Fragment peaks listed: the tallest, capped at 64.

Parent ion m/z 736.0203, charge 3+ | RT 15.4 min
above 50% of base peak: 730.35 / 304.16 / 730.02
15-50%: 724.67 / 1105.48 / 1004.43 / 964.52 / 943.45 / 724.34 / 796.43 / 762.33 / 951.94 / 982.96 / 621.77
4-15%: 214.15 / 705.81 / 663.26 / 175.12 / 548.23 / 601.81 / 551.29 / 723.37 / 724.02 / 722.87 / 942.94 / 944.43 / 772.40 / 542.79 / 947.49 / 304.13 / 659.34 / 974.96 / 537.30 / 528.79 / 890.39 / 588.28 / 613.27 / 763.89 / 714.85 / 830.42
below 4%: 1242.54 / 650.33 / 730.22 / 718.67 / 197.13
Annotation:
730.35  precursor-17^3+
304.16  y2
730.02  precursor-18^3+
1105.48  y9
1004.43  y8
964.52  b9
943.45  b17-17^2+
796.43  b7
762.33  y6
951.94  b17^2+
982.96  y17^2+
621.77  y10^2+
214.15  a2
705.81  y12^2+
663.26  y5
175.12  y1
548.23  y4
601.81  b11^2+
551.29  b10^2+
723.37  b13^2+ 13C
722.87  b13^2+
942.94  b17-18^2+
772.40  b14^2+
542.79  b10-17^2+
947.49  b9-17
890.39  y7
613.27  y10-17^2+
763.89  b14-17^2+
1242.54  y10
650.33  b12-17^2+
197.13  internal PV
Candidate: QISDRPVPAHTNQVDEDER
Confidence in the match: confident, 99%
Modified residues: none | Molecular formula: C90H144N30O35 | Mass error: -0.9 ppm | Bonds covered: 11 of 18 | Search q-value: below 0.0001 | Protein match: Importin N-terminal domain-containing protein (NEZAVI_LOCUS779, A0A9P0E1T0) | Protein positions: 234-252 | Order not shown by the fragments: Q1-I2, S3-V7, P8-A9, E16-D17

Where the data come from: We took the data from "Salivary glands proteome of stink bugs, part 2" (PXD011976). The biological source of the sample is Nezara viridula. Experimental condition: material: salivary glands; sex and stage: mature female; extract: soluble protein extract, trypsin digest. Protease for the digest: trypsin. Analysis was carried out on Q Exactive Plus.